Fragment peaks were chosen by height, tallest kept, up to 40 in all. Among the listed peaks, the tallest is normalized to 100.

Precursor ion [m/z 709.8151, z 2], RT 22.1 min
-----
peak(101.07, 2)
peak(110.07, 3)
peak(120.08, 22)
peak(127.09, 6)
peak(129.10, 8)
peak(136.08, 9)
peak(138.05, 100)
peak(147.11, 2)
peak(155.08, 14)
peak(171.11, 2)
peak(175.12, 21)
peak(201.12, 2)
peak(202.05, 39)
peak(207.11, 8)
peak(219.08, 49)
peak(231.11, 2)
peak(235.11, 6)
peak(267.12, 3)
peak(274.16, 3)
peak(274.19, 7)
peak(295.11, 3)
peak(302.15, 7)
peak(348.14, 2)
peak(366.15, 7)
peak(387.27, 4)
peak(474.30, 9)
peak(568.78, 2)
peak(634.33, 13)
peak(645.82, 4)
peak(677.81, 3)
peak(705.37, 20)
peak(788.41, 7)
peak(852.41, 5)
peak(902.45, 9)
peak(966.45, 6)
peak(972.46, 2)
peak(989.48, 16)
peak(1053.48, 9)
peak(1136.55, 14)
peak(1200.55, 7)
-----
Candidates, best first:
1. AM[+15.9949]FSNM[+15.9949]AC[+57.0215]SLVR, confident, 99%
Modified residues: oxidation on M2, oxidation on M6 and carbamidomethylation on C8
Precursor error: +0.3 ppm
Explained intensity: 60%
Bond coverage: 10 of 11
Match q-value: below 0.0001
Protein's organism: Aliivibrio salmonicida
Order not fixed by the main ion series: A1-M2
Peak identities: y1 175.12 | y2 274.19 | y3 387.27 | y4 474.30 | y5 634.33 | y6 705.37 | y7 852.41 | y8 966.45 | y9 1053.48 | y10 1200.55 | b2 219.08 | b3 366.15 | y7-CH4SO 788.41 | y8-CH4SO 902.45 | y9-CH4SO 989.48 | y10-CH4SO 1136.55 | b2-CH4SO 155.08 | b3-CH4SO 302.15 | b3-H2O 348.14 | precursor-CH4SO^2+ 677.81 | int(SL) 201.12 | int(FS-CO) 207.11 | int(FS) 235.11 | int(M[+15.9949]F-CO) 267.12 | int(M[+15.9949]F) 295.11 | Imm-F 120.08

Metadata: Source species: Aliivibrio salmonicida LFI1238. Enzyme: trypsin. Run on Q Exactive, fragmented with HCD.